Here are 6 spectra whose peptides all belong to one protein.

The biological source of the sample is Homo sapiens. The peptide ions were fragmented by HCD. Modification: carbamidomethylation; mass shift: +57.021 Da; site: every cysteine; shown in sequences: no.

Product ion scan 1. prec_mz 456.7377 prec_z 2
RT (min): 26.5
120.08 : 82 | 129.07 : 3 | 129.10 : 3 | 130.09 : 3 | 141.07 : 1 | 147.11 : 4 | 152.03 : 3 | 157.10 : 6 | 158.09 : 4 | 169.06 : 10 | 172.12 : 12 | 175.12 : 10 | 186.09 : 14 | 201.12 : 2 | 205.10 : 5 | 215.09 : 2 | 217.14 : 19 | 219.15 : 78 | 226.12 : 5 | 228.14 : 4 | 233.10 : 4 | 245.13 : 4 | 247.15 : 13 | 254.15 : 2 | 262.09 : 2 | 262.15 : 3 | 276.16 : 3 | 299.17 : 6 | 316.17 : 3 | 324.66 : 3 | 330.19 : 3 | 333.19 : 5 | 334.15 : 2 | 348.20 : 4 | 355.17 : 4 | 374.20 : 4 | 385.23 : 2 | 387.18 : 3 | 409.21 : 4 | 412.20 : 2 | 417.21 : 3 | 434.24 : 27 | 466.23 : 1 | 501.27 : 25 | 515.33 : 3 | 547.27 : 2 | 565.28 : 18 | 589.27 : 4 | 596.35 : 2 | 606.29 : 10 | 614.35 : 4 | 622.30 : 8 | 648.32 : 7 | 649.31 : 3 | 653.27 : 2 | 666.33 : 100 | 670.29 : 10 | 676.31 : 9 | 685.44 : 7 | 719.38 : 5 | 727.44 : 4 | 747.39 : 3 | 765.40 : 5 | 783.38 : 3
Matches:
1. FVTMTASR (confidence 99%)
Peak annotations:
666.33	y6
120.08	immonium F
219.15	a2
434.24	y4
565.28	y5
247.15	b2
175.12	y1
648.32	y6-H2O
765.40	y7
333.19	y3
205.10	int. TM-CO
245.13	y2-NH3
348.20	b3
158.09	y1-NH3
374.20	y7-H2O++
233.10	int. TM
330.19	b3-H2O
262.15	y2
649.31	y6-NH3
316.17	y3-NH3
417.21	y4-NH3
747.39	y7-H2O
324.66	y6-H2O++
547.27	y5-H2O
334.15	int. TMT
201.12	int. VT
215.09	int. TM-H2O

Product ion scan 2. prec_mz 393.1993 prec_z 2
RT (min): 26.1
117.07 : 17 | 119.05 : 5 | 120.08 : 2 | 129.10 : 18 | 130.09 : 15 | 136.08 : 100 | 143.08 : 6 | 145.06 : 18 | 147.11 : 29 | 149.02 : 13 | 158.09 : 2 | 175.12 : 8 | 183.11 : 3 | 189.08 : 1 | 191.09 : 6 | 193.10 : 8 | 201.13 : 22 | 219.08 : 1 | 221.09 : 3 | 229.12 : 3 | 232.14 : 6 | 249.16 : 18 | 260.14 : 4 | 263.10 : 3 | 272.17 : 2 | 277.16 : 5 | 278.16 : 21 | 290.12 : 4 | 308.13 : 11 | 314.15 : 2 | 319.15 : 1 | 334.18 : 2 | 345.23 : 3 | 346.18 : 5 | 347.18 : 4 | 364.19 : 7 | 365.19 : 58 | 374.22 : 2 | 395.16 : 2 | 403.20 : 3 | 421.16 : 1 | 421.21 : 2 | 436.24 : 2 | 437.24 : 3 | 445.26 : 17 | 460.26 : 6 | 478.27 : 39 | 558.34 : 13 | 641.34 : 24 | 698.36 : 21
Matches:
1. SGYISMK (confidence 99%)
Peak annotations:
136.08	immonium Y
365.19	y3
478.27	y4
147.11	y1
641.34	y5
201.13	int. IS
698.36	y6
278.16	y2
129.10	y1-H2O
249.16	int. YI-CO
145.06	b2
117.07	a2
130.09	y1-NH3
308.13	b3
193.10	int. GY-CO
364.19	int. YIS
460.26	y4-H2O
191.09	int. SM-CO
346.18	int. YIS-H2O
277.16	int. YI
290.12	b3-H2O
347.18	y3-H2O
260.14	y2-H2O
183.11	int. IS-H2O
403.20	b4-H2O
221.09	int. GY
421.21	b4
334.18	int. GYI
219.08	int. SM

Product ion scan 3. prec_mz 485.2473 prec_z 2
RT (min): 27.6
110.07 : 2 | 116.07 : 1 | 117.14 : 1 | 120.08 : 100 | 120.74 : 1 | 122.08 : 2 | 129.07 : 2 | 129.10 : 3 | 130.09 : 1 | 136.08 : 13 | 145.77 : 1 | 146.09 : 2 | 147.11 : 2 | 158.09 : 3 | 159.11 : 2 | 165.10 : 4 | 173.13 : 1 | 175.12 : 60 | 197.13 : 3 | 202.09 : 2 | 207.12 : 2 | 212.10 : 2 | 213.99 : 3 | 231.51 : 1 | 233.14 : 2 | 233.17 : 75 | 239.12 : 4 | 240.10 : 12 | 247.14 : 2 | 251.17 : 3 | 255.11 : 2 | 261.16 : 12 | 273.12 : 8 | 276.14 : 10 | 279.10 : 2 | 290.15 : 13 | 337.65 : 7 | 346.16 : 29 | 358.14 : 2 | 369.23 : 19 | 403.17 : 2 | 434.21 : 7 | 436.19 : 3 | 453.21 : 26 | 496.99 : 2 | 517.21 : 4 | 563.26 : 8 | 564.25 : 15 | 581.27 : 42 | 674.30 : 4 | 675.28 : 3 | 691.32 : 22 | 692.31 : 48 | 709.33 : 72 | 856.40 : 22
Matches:
1. LFQQYDR (confidence 99%)
Peak annotations:
120.08	immonium F
233.17	a2
709.33	y5
175.12	y1
692.31	y5-NH3
581.27	y4
346.16	y5-H2O++
453.21	y3
691.32	y5-H2O
856.40	y6
564.25	y4-NH3
290.15	y2
136.08	immonium Y
261.16	b2
276.14	int. FQ
273.12	y2-NH3
563.26	y4-H2O
158.09	y1-NH3
436.19	y3-NH3
279.10	int. YD

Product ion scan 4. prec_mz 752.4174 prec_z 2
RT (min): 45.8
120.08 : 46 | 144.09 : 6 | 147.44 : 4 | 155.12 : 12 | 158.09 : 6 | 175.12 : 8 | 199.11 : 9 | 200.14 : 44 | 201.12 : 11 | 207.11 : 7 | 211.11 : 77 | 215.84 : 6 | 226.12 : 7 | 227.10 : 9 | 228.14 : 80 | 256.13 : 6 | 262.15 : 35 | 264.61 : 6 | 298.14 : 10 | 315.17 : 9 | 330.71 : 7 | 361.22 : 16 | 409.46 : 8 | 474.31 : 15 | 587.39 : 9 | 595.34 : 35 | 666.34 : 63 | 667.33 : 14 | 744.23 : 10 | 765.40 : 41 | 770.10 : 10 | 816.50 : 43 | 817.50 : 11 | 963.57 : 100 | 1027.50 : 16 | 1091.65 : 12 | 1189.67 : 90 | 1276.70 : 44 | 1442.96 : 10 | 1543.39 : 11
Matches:
1. NLSPQ(+0.98)FTQLLVSR (confidence 99%)
Peak annotations:
963.57	y8
1189.67	y10
228.14	b2
211.11	b2-NH3
120.08	immonium F
200.14	a2
1276.70	y11
816.50	y7
595.34	y10++
262.15	y2
361.22	y3
474.31	y4
201.12	int. LS
298.14	b3-NH3
587.39	y5
315.17	b3
227.10	int. PQ(+0.98)
199.11	int. PQ(+0.98)-CO
175.12	y1
158.09	y1-NH3

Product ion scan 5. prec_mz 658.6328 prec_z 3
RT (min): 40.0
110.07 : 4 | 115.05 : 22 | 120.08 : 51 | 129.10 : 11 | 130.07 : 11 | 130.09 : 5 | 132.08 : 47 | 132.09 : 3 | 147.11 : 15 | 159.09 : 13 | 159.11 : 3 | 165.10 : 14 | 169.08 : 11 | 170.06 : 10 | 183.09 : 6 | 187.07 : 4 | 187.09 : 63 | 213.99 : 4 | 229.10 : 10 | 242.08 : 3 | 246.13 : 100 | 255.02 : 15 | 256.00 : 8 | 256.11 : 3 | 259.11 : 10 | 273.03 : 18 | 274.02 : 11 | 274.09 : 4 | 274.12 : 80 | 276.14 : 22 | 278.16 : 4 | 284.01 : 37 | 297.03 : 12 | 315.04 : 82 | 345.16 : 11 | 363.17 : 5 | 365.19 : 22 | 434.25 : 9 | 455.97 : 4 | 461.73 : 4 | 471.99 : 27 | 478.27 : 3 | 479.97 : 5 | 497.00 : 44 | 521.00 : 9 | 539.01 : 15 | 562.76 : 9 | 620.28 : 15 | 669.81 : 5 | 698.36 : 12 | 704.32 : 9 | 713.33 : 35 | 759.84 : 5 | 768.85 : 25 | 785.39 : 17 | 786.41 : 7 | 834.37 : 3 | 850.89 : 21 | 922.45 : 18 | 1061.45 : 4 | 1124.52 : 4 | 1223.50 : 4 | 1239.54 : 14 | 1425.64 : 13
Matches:
1. SWFQSVDSDHSGYISMK (confidence 99%)
Peak annotations:
246.13	a2
274.12	b2
120.08	immonium F
713.33	y13++
768.85	y14-NH3++
365.19	y3
276.14	int. FQ
850.89	y15++
922.45	y8
785.39	y7
620.28	y11++
147.11	y1
1239.54	y11
159.09	immonium W
1425.64	y13
698.36	y6
129.10	y1-H2O
345.16	int. FQS-H2O
562.76	y10++
704.32	y13-H2O++
130.09	y1-NH3
669.81	y12++
363.17	int. FQS
278.16	y2
1124.52	y10
110.07	immonium H
461.73	y8++
478.27	y4
256.11	b2-H2O

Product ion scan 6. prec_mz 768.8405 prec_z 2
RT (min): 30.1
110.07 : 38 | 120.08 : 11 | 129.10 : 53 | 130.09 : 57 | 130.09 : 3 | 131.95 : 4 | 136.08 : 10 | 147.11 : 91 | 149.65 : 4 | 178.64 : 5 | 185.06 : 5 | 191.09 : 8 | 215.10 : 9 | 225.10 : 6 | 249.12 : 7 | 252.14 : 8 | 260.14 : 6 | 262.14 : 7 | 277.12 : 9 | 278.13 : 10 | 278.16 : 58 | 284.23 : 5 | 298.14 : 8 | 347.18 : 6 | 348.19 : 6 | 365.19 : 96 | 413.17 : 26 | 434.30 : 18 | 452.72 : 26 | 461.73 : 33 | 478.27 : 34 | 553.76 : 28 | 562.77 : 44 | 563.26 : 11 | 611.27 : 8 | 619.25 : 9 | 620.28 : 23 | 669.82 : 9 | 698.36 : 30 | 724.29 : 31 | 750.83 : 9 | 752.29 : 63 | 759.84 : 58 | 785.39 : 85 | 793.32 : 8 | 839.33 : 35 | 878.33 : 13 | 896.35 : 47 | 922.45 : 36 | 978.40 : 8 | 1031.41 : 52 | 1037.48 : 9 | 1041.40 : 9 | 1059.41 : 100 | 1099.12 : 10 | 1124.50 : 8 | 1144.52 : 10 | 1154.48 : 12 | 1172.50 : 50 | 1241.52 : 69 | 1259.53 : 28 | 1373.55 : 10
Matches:
1. (-17.03)-QSVDSDHSGYISMK (confidence 99%)
Peak annotations:
1059.41	b10
365.19	y3
147.11	y1
785.39	y7
1241.52	b12-H2O
752.29	b7
278.16	y2
759.84	precursor-H2O++
130.09	y1-NH3
129.10	y1-H2O
1031.41	a10
1172.50	b11
896.35	b9
110.07	immonium H
922.45	y8
839.33	b8
478.27	y4
461.73	y8++
724.29	a7
698.36	y6
553.76	y10-H2O++
1259.53	b12
413.17	b4
452.72	y8-H2O++
620.28	y11++
878.33	b9-H2O
1154.48	b11-H2O
136.08	immonium Y
1373.55	b13-NH3
1041.40	b10-H2O
1037.48	y9
215.10	int. VD
1124.50	y10
611.27	y11-H2O++
298.14	b3
347.18	y3-H2O
225.10	int. HS
260.14	y2-H2O

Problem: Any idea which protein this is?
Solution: Peflin (PEF1, Q9UBV8).

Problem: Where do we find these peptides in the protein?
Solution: SWFQSVDSDHSGYISMK (121-137), QSVDSDHSGYISMK (124-137), SGYISMK (131-137), LFQQYDR (189-195), NLSPQFTQLLVSR (216-228), FVTMTASR (275-282).

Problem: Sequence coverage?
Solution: 45 of 284 residues (16%).